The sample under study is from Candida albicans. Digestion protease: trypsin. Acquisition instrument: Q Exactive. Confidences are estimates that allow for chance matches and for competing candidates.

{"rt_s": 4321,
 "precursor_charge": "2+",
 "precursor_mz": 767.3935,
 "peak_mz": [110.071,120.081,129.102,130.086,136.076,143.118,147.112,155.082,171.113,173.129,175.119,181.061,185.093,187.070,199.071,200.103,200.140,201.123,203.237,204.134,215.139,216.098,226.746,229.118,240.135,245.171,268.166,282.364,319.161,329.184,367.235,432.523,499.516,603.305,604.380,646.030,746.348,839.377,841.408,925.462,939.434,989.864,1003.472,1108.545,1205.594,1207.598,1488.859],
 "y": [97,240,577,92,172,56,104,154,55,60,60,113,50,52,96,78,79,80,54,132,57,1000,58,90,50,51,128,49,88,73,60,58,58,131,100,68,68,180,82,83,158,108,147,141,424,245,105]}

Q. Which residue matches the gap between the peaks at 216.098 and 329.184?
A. The interval measures 113.086 and matches leucine or isoleucine (L/I), residue mass 113.084.

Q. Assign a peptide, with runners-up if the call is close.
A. SQLPGIVEDYLDGK
Estimated probability: 99%
Next best: none

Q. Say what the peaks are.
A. 129.102 -> y1-H2O, 130.086 -> y1-NH3, 136.076 -> immonium Y, 143.118 -> internal GI-CO, 147.112 -> y1, 155.082 -> internal PG, 171.113 -> internal GI, 199.071 -> b2-NH3, 201.123 -> internal VE-CO, 204.134 -> y2, 216.098 -> b2, 229.118 -> internal VE, 268.166 -> internal LPG, 319.161 -> y3, 329.184 -> b3, 367.235 -> internal PGIV, 603.305 -> y11++, 839.377 -> y7, 1108.545 -> y10, 1205.594 -> y11

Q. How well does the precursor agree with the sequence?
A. The m/z calculates to 767.3934, so the error is +0.1 ppm.

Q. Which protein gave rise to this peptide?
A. S-(hydroxymethyl)glutathione dehydrogenase (FDH3, A0A1D8PU61), residues 332 to 345.

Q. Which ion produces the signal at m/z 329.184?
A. The peak at m/z 329.184 comes from b3, that is, the first 3 residues (SQL), charge 1+.

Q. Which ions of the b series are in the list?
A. b2 and b3.